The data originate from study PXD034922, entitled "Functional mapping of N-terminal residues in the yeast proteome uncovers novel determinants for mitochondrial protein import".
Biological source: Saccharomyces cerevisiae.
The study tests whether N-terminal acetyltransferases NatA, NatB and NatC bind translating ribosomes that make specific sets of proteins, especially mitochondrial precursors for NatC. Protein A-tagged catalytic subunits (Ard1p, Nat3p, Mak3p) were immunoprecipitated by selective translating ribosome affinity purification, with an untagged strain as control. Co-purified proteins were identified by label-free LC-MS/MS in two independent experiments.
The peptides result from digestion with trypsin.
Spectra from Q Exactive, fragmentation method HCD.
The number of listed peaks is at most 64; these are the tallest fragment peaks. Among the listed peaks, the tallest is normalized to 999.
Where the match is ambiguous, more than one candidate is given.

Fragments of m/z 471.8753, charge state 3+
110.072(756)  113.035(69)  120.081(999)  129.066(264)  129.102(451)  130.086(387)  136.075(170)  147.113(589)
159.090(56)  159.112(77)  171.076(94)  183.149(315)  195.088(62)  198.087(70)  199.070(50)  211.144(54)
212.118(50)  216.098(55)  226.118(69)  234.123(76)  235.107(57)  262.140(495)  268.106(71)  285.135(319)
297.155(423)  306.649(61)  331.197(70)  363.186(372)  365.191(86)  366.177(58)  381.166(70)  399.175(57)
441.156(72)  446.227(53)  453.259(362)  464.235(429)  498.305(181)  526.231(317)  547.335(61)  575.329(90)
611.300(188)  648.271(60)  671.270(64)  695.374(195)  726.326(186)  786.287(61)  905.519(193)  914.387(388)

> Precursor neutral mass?
1412.604 Da, the result of (m/z minus 1.00728) times 3.

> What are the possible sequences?
TNFHGMDFTTDK, 0.99

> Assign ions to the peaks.
120.081 -> imm F | 110.072 -> imm H | 147.113 -> y1 | 262.140 -> y2 | 129.102 -> y1-H2O | 464.235 -> y4 | 914.387 -> y8 | 130.086 -> y1-NH3 | 363.186 -> y3 | 285.135 -> int(FH) | 526.231 -> y9²⁺ | 611.300 -> y5 | 726.326 -> y6 | 441.156 -> int(HGMD) | 198.087 -> b2-H2O | 195.088 -> int(HG) | 786.287 -> b7-NH3 | 648.271 -> y11-NH3²⁺ | 399.175 -> int(NFH) | 216.098 -> b2 | 446.227 -> y4-H2O | 199.070 -> b2-NH3

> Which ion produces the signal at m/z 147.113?
m/z 147.113 represents y1, namely the last residue (K), charge 1+.

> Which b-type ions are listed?
b2.